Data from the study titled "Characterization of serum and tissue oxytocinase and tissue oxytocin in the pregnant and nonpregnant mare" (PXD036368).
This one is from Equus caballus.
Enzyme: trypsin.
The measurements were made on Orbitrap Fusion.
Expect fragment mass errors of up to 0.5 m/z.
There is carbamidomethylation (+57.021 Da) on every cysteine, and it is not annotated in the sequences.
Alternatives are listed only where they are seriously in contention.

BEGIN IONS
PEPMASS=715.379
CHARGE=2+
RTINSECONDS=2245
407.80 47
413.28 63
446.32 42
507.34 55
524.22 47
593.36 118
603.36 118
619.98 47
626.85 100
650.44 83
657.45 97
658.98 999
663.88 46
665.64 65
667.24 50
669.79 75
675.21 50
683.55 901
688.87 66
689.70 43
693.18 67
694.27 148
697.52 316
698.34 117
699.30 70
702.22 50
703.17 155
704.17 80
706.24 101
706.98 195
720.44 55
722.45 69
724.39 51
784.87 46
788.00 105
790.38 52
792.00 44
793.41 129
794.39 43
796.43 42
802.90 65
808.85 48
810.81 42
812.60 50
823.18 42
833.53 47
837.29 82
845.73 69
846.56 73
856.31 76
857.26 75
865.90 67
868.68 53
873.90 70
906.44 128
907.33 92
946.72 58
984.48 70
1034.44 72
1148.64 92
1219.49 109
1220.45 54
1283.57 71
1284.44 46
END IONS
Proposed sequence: IPANQLAEM[+15.9949]WLK, high, 99%
Modified residues: oxidation on M9 | Elemental formula: C65H104N16O18S | Calculated monoisotopic mass: 1428.7435 Da | Bond coverage: 10 of 11 | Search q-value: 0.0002 | Source protein: Myoferlin (MYOF, A0A9L0RZW6) | Location: 715-726 | Taxon: Equus caballus | Measured neutral mass: 1428.743 Da
Annotation:
  658.98 y11^2+
  793.41 y6
  906.44 y7
  593.36 y4
  1219.49 y10
  706.24 precursor-18^2+
  1148.64 y9
  907.33 y7 isotope
  837.29 b8
  1034.44 y8
  1283.57 b11
  984.48 b9
  722.45 y5
  507.34 b5-17
  1220.45 y10 isotope
  524.22 b5
  1284.44 b11 isotope
  794.39 y6 isotope
  446.32 y3